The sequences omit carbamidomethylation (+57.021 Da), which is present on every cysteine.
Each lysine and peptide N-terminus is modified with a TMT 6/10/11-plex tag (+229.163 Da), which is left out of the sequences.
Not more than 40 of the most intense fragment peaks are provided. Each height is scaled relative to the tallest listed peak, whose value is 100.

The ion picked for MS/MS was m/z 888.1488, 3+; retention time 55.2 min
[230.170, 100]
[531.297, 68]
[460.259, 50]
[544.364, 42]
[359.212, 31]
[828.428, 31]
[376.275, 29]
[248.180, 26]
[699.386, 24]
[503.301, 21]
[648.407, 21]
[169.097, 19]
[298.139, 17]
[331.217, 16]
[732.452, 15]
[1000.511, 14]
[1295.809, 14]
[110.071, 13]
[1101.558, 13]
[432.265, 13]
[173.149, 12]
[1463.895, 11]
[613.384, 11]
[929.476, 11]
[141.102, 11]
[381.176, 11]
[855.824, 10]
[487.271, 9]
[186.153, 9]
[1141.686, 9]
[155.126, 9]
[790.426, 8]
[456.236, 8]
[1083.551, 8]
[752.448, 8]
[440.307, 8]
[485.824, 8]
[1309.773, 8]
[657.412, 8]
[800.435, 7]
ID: ETAPAETATPAPVEKS(ph)PAK
Reliability: high, 99%
Alternatives: -
PTMs: phosphorylation on S16
Calculated mass: 2661.4235 Da
Bonds covered: 10 of 18
Taxon: Homo sapiens
Matched peaks:
  376.275 y1
  544.364 y3
  359.212 b1
  460.259 b2
  531.297 b3
  699.386 b5
  828.428 b6
  929.476 b7
  1000.511 b8
  1101.558 b9
  613.384 y4-H3PO4
  485.824 y5-H3PO4²⁺
  1295.809 y8-H3PO4
  648.407 y8-H3PO4²⁺
  1463.895 y10-H3PO4
  732.452 y10-H3PO4²⁺
  1083.551 b9-H2O
  331.217 a1
  432.265 a2
  503.301 a3
  800.435 a6
  141.102 AP-CO internal
  169.097 AP internal
  298.139 PAE internal
  230.170 whole tag

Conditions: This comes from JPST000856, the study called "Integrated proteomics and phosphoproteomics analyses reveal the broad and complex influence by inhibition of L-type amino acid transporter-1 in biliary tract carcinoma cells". Organism: Homo sapiens. Recorded for this sample: strain: HuCCT1; material: biliary tract cancer cells; extract: IMAC phosphopeptide enrichment. Digestion: trypsin. Data were collected on Q Exactive.